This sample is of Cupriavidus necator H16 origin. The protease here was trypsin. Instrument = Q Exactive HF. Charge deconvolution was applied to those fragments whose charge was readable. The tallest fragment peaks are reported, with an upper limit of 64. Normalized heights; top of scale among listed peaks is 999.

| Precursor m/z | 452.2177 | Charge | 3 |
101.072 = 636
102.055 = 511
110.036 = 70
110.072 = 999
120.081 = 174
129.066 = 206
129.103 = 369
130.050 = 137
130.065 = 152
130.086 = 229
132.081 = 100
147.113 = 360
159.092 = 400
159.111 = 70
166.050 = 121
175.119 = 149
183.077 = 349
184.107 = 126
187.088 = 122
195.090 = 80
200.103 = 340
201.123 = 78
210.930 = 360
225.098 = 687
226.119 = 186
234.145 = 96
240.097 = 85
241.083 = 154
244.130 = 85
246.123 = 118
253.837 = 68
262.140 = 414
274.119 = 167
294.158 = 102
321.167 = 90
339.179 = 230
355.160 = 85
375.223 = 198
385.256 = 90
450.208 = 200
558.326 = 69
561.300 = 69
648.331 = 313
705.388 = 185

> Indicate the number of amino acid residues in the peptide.
11 residues in total.

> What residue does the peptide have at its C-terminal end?
Lysine (K).

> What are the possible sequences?
#1 HSPQEQSWLDK 0.99

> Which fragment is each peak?
| m/z | ion |
|---|---|
| 147.113 | y1 |
| 262.140 | y2 |
| 375.223 | y3 |
| 561.300 | y4 |
| 648.331 | y5 |
| 225.098 | b2 |
| 450.208 | b4 |
| 129.103 | y1-18 |
| 130.086 | y1-17 |
| 244.130 | y2-18 |
| 294.158 | a3 |
| 226.119 | int. PQ |
| 246.123 | int. SW-28 |
| 274.119 | int. SW |
| 355.160 | int. PQE |
| 101.072 | immonium Q |
| 102.055 | immonium E |
| 110.072 | immonium H |
| 159.092 | immonium W |

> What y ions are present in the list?
y1, y2, y3, y4 and y5.

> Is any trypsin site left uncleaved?
Count: 0.

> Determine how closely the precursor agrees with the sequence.
The theoretical value, m/z 452.2177, yields a relative error of 0.0 ppm.

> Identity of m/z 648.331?
Peak m/z 648.331 -> y5: the last 5 residues (SWLDK), charge 1+.